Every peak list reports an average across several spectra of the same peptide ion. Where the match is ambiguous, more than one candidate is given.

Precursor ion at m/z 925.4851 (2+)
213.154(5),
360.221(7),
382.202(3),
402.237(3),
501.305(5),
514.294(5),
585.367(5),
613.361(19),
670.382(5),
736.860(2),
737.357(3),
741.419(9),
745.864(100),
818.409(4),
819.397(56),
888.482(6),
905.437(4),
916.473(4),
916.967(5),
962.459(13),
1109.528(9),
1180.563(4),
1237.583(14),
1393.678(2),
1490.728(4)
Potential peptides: {"LVFPGVGAFGSAMDVLNR": "99%"}
Chemical formula: C84H132N22O23S
Calculated mass: 1848.9556 Da
Backbone bonds with an ion: 12 of 17
Residues the ladder does not order: L1-V2, A12-D14, L16-R18
Marked peaks: b2 at 213.15, b3 at 360.22, int PGVGA at 382.20, y3 at 402.24, y4 at 501.31, b5 at 514.29, a6 at 585.37, b6 at 613.36, b7 at 670.38, y15-H2O++ at 736.86, y15-NH3++ at 737.36, b8 at 741.42, y15++ at 745.86, y7 at 818.41, y16++ at 819.40, b9 at 888.48, y8 at 905.44, precursor-H2O++ at 916.47, precursor-NH3++ at 916.97, y9 at 962.46, y10 at 1109.53, y11 at 1180.56, y12 at 1237.58, y14 at 1393.68, y15 at 1490.73

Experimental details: Sample from Zea mays. Peptide fragmentation: CID.